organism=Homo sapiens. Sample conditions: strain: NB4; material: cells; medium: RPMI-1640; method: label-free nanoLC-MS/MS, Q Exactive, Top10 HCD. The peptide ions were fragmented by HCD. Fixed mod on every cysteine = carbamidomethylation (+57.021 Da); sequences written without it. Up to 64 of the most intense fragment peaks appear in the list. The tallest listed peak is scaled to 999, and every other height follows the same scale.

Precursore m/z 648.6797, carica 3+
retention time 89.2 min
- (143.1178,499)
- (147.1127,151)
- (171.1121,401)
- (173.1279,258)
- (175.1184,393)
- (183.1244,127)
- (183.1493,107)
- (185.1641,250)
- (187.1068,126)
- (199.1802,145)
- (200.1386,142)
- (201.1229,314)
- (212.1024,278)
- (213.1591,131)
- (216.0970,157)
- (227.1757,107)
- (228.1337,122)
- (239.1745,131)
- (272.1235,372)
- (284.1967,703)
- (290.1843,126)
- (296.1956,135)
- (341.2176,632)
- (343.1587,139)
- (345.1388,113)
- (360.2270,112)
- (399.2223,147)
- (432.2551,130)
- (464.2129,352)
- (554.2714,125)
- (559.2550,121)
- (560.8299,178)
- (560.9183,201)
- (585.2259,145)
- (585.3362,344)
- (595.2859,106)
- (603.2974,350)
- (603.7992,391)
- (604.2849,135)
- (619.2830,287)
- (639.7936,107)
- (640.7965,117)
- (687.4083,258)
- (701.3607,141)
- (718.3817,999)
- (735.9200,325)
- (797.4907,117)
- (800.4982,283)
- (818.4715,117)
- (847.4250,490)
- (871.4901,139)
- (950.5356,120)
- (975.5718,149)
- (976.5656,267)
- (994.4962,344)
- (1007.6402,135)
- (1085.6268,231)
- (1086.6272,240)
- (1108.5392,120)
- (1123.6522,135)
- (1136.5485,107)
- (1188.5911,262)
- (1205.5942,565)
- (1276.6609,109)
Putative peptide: GLLLGDVAPNFEANTTVGR (secure, 99%)
Modified residues: none
Formula: C85H138N24O28
Backbone bonds with an ion: 9 of 18
Measured neutral mass: 1943.017 Da
Residues whose order the peaks leave open: G1-L2, L4-A8, A13-T15, T16-G18
Fragment ions:
- (143.1178,499) [a(2)]
- (147.1127,151) [?]
- (171.1121,401) [b(2)]
- (173.1279,258) [?]
- (175.1184,393) [y(1)]
- (183.1244,127) [?]
- (183.1493,107) [?]
- (185.1641,250) [?]
- (187.1068,126) [?]
- (199.1802,145) [?]
- (200.1386,142) [?]
- (201.1229,314) [?]
- (212.1024,278) [?]
- (213.1591,131) [?]
- (216.0970,157) [?]
- (227.1757,107) [?]
- (228.1337,122) [?]
- (239.1745,131) [?]
- (272.1235,372) [GDV internal]
- (284.1967,703) [b(3)]
- (290.1843,126) [?]
- (296.1956,135) [?]
- (341.2176,632) [?]
- (343.1587,139) [GDVA internal]
- (345.1388,113) [?]
- (360.2270,112) [?]
- (399.2223,147) [?]
- (432.2551,130) [y(4)]
- (464.2129,352) [?]
- (554.2714,125) [?]
- (559.2550,121) [?]
- (560.8299,178) [?]
- (560.9183,201) [?]
- (585.2259,145) [?]
- (585.3362,344) [?]
- (595.2859,106) [?]
- (603.2974,350) [y(11)^2]
- (603.7992,391) [y(11)^2 13C]
- (604.2849,135) [?]
- (619.2830,287) [?]
- (639.7936,107) [?]
- (640.7965,117) [?]
- (687.4083,258) [?]
- (701.3607,141) [y(7)-NH3]
- (718.3817,999) [y(7)]
- (735.9200,325) [?]
- (797.4907,117) [?]
- (800.4982,283) [?]
- (818.4715,117) [b(9)-H2O]
- (847.4250,490) [y(8)]
- (871.4901,139) [?]
- (950.5356,120) [b(10)]
- (975.5718,149) [?]
- (976.5656,267) [?]
- (994.4962,344) [y(9)]
- (1007.6402,135) [?]
- (1085.6268,231) [?]
- (1086.6272,240) [?]
- (1108.5392,120) [y(10)]
- (1123.6522,135) [?]
- (1136.5485,107) [?]
- (1188.5911,262) [?]
- (1205.5942,565) [y(11)]
- (1276.6609,109) [?]
Probable second peptide in the scan: VLDAVIASAGLLR/2 at m/z 649.40, with b(2) 213.16, b(4) 399.22, y(7) 687.41, y(8) 800.50, y(11) 1085.63